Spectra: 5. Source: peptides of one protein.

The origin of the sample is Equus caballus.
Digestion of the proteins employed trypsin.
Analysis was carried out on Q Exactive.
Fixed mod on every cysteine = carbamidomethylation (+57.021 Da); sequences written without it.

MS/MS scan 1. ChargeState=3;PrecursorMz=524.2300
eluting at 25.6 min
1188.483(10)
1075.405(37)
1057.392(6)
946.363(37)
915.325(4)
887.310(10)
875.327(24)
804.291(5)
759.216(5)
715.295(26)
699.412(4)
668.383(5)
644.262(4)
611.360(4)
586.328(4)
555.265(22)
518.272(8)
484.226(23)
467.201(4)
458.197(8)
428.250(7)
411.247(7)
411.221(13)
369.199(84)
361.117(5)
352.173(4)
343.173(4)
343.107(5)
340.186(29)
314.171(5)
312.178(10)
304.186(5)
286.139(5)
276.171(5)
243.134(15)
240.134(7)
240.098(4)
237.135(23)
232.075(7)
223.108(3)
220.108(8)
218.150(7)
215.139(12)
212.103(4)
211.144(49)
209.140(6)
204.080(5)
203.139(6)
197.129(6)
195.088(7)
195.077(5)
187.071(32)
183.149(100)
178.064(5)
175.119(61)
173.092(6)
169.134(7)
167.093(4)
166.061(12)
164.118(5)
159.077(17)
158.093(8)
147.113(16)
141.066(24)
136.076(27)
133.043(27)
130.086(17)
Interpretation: ADVPLEACCADGHR 99%
Fragment annotation: int(PL-CO) (183.149); y3 (369.199); y1 (175.119); int(PL) (211.144); y9 (1075.405); y8 (946.363); b2 (187.071); int(PLE) (340.186); immonium C(cam) (133.043); y6 (715.295); y7 (875.327); y4 (484.226); y5 (555.265); a2 (159.077); int(LE) (243.134); int(PLEA) (411.221); int(LE-CO) (215.139); y10 (1188.483); y2 (312.178); y1-NH3 (158.093); int(GH) (195.088); int(VP-CO) (169.134); int(AC) (232.075); int(VP) (197.129); y9-H2O (1057.392); b3 (286.139); int(EAC-H2O) (343.107); int(LEA) (314.171); int(EAC) (361.117); int(AC-CO) (204.080); y3-NH3 (352.173); y4-NH3 (467.201); int(GH-CO) (167.093)

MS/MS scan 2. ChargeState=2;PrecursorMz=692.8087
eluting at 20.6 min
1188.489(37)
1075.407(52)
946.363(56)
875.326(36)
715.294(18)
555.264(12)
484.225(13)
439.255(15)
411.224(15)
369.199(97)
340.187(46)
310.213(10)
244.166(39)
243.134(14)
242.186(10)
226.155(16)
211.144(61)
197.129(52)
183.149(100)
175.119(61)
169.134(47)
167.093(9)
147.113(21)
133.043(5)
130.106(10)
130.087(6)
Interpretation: VPLEACCADGHR 99%
Fragment annotation: int(PL-CO) (183.149); y3 (369.199); int(PL) (211.144); y1 (175.119); y8 (946.363); y9 (1075.407); b2 (197.129); a2 (169.134); int(PLE) (340.187); y10 (1188.489); y7 (875.326); y6 (715.294); int(PLEA) (411.224); b4 (439.255); int(LE) (243.134); y4 (484.225); y5 (555.264); b3 (310.213); immonium C(cam) (133.043)

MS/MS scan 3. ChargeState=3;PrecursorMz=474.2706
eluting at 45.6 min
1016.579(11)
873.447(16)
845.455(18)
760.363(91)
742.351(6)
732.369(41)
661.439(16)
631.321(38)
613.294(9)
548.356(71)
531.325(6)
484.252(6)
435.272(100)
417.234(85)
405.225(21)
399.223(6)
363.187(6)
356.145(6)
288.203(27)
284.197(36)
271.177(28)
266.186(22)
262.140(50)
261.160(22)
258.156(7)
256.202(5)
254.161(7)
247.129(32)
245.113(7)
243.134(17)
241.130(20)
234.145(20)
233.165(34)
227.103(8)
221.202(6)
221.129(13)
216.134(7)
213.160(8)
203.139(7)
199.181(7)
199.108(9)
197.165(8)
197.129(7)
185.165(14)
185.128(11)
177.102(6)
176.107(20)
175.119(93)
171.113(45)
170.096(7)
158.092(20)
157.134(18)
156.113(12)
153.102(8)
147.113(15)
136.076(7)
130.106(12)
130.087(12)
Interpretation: FTRPEEIIFLR 99%
Fragment annotation: y3 (435.272); y1 (175.119); b6 (760.363); y4 (548.356); a6 (732.369); b5 (631.321); int(IF-CO) (233.165); y2-NH3 (271.177); y2 (288.203); int(IF) (261.160); b3 (405.225); y1-NH3 (158.092); a7 (845.455); int(EI) (243.134); y5 (661.439); b7 (873.447); a2 (221.129); y8 (1016.579); int(PE-CO) (199.108); int(PE) (227.103); int(TR) (258.156); int(RP) (254.161); int(PEE) (356.145); int(TRPE) (484.252); y4-NH3 (531.325); b6-H2O (742.351)

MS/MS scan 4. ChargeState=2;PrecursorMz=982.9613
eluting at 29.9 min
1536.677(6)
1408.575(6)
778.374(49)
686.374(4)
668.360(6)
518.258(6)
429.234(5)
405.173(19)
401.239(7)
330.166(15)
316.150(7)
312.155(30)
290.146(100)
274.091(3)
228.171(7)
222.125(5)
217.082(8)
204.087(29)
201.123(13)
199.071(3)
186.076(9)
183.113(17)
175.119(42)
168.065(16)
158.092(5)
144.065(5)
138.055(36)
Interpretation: ISEVKEEQEDPYLN[+0.9840]DR 99%
Fragment annotation: y2 (290.146); y6 (778.374); y1 (175.119); b3-H2O (312.155); y3 (405.173); b2-H2O (183.113); b3 (330.166); b2 (201.123); int(SE) (217.082); int(VK) (228.171); int(SEV) (316.150); a4 (401.239); b6-H2O (668.360); y11 (1408.575); y12 (1536.677); y4 (518.258); b4 (429.234); y1-NH3 (158.092); b6 (686.374); int(SE-H2O) (199.071)

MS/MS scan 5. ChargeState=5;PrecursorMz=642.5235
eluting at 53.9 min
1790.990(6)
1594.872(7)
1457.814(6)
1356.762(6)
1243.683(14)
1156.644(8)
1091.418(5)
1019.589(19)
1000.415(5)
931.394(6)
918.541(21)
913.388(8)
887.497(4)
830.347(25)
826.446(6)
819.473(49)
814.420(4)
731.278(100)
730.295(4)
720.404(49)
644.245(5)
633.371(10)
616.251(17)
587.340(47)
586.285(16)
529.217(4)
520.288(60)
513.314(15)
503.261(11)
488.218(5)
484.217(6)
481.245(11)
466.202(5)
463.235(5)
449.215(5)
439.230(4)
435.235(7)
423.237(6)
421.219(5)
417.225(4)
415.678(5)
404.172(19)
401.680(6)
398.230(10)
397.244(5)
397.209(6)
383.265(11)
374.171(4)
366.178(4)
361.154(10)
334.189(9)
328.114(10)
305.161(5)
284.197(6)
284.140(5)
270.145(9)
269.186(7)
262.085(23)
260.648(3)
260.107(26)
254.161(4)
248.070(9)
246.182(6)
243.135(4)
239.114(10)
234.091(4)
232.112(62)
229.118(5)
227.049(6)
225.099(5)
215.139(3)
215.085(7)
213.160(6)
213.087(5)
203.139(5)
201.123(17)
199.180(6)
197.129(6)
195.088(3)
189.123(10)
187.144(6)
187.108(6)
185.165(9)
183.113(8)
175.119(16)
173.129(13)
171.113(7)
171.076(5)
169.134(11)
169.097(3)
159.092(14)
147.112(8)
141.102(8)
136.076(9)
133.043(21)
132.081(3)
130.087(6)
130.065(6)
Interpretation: SCRPN[+0.9840]DVTCVLDPVHTISHTVVSLPTFR 98%
Fragment annotation: b6 (731.278); int(CV-CO) (232.112); y4 (520.288); y7 (819.473); y6 (720.404); int(CV) (260.107); b7 (830.347); int(TC) (262.085); immonium C(cam) (133.043); y8 (918.541); b3 (404.172); y9 (1019.589); int(VT) (201.123); b5 (616.251); y1 (175.119); y11 (1243.683); int(VT-CO) (173.129); y4-NH3 (503.261); int(PV-CO) (169.134); int(VTC) (361.154); y5 (633.371); int(HT) (239.114); int(PN[+0.9840]D) (328.114); b2 (248.070); int(VL-CO) (185.165); int(PVH) (334.189); b8-H2O (913.388); int(VT-H2O) (183.113); y10 (1156.644); y14 (1594.872); int(PVHT) (435.235); int(VS) (187.108); y3 (423.237); int(PV) (197.129); y12 (1356.762); int(RPN[+0.9840]D) (484.217); int(VL) (213.160); b8 (931.394); y16 (1790.990); y13 (1457.814); int(TI-CO) (187.144); b8²⁺ (466.202); int(CVLD) (488.218); int(PN[+0.9840]) (213.087); b9 (1091.418); int(VSLP) (397.244); b7²⁺ (415.678); y2-NH3 (305.161); int(LD) (229.118); int(SH) (225.099); int(DPVH) (449.215); int(TC-CO) (234.091); int(RP) (254.161); int(HTIS) (439.230); int(CRPN[+0.9840]) (529.217); y4²⁺ (260.648); int(TI) (215.139); int(VS-H2O) (169.097)

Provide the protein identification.
Fibulin-1 (FBLN1, A0A3Q2GXX5).

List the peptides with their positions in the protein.
ADVPLEACCADGHR (28-41), VPLEACCADGHR (30-41), ISEVKEEQEDPYLNDR (166-181), SCRPNDVTCVLDPVHTISHTVVSLPTFR (582-609), FTRPEEIIFLR (611-621).

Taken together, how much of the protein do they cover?
Coverage: 69 of 705 residues, 10%.